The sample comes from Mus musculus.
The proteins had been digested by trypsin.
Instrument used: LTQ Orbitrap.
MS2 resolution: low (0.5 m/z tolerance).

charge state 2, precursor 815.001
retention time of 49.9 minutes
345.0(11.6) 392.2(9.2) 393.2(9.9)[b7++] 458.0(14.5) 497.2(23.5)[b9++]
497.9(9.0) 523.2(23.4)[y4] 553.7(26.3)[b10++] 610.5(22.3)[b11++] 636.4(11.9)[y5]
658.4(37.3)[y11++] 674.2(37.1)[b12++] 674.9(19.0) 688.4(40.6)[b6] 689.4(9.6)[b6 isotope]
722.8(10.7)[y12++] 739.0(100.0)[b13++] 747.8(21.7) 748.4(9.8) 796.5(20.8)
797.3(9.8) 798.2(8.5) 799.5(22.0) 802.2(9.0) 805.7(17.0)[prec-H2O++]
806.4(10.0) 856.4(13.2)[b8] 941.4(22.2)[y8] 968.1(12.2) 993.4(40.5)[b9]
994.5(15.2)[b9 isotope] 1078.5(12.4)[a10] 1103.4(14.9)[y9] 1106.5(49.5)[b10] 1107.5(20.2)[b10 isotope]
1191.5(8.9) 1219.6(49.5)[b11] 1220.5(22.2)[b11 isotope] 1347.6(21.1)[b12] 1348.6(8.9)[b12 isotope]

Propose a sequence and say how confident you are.
* ALEVIR(+6)PAHILQEK(+6) - confident

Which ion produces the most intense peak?
It is b13++ at m/z 739.0: the first 13 residues (ALEVIRPAHILQE), charge 2+.